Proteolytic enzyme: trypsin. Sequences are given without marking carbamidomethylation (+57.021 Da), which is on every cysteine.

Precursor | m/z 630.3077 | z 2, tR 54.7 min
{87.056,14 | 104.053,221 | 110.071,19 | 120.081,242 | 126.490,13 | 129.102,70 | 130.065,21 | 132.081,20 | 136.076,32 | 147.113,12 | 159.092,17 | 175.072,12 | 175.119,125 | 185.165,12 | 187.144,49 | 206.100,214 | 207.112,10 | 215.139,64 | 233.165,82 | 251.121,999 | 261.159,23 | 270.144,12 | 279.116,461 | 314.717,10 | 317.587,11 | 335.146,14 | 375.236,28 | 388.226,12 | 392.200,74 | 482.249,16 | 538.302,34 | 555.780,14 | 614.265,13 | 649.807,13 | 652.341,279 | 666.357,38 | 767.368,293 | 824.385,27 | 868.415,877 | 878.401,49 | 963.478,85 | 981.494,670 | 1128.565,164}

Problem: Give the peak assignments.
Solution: [(87.06, "imm. N"), (104.05, "imm. M"), (120.08, "imm. F"), (136.08, "imm. Y"), (175.12, "y1"), (187.14, "internal-LT-CO"), (215.14, "internal-LT"), (233.17, "internal-FL-CO"), (251.12, "a2"), (261.16, "internal-FL"), (279.12, "b2"), (375.24, "y3"), (392.20, "b3"), (482.25, "y8-H2O^2"), (538.30, "y4"), (555.78, "y9-H2O^2"), (652.34, "y5"), (767.37, "y6"), (868.42, "y7"), (981.49, "y8"), (1128.57, "y9")]

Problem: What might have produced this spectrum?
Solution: MFLTDNYSIR
Probability: 0.99

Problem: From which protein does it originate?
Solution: lysine--tRNA ligase (SMACR_01083, A0A8S8ZWU0), residues 572 to 581.

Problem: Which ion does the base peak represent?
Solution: That peak, m/z 251.121, is a2: the first 2 residues (MF), charge 1+, minus CO.